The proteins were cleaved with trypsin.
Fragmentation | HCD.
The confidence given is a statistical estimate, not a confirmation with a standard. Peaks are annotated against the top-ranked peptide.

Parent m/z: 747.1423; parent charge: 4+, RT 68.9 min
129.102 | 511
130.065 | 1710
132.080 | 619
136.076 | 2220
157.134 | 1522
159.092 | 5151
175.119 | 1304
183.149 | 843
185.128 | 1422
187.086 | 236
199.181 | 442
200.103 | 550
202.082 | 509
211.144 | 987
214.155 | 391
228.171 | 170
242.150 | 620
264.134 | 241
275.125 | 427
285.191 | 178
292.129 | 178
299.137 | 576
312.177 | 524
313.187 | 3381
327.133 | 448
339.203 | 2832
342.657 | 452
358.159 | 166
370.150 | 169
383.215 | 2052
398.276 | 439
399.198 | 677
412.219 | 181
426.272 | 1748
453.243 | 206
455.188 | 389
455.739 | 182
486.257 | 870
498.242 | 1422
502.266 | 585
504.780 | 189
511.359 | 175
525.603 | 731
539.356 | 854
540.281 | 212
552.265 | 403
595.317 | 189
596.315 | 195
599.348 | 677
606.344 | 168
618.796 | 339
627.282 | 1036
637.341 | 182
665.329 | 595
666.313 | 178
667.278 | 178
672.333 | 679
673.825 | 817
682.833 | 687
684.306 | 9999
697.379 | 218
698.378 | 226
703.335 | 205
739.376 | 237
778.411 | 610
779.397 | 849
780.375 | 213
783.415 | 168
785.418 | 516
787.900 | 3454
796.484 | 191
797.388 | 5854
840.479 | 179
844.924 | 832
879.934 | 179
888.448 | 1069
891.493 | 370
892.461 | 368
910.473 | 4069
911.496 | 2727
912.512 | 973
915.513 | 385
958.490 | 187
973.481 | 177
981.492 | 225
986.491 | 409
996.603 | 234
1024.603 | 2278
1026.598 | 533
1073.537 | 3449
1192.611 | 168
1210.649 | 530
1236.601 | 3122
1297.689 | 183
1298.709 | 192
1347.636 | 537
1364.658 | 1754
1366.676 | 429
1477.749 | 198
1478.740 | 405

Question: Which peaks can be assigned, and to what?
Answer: y1 +R (175.119), y2 +H (312.177), y3 +A (383.215), y4 +D (498.242), y5 +E (627.282), y6 +G (684.306), y6 2+ (342.657), y7 +L (797.388), y7 2+ (399.198), y8 +L (910.473), y8 2+ (455.739), y9 +Y (1073.537), y10 +Y (1236.601), y11 +Q (1364.658), y11 2+ (682.833), y12 +L (1477.749), y12 2+ (739.376), y13 2+ +P (787.900), y13 3+ (525.603), y14 2+ +N (844.924), b2 +IA (185.128), b3 +Q (313.187), b4 +I (426.272), b5 +I (539.356), b9 (1024.603), y6-NH3 (667.278), y8-H2O (892.461), y11-NH3 (1347.636), y11-H2O 2+ (673.825), y15-NH3 2+ (879.934), b12-H2O 2+ (697.379), a2 (157.134), a3 (285.191), a4 (398.276), a5 (511.359), a9 (996.603), PL-CO internal (183.149), AQ internal (200.103), SN internal (202.082), PL internal (211.144), QI-CO internal (214.155), QI internal (242.150), QY-CO internal (264.134), QY internal (292.129), SNP internal (299.137), YY internal (327.133), PLQ internal (339.203), EDL internal (358.159), SNPL internal (412.219), NPLQ internal (453.243), IKED internal (486.257), PLQY internal (502.266), PLQYY internal (665.329), PLQYYL internal (778.411), Y immonium (136.076), W immonium (159.092)

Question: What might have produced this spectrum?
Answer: IAQIIKEDLWSNPLQYYLLGEDAHR [99%]

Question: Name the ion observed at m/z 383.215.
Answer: The peak at m/z 383.215 is the ion y3, which here means the last 3 residues (AHR), charge 1+.

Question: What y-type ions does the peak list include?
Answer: y1, y2, y3, y4, y5, y6, y7, y8, y9, y10, y11, y12, y13 and y14.

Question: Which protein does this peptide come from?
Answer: Testis-specific Y-encoded-like protein 6 (TSPYL6, Q8N831), residues 365 to 389.

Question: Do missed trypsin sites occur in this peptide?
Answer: 1 found, after K6.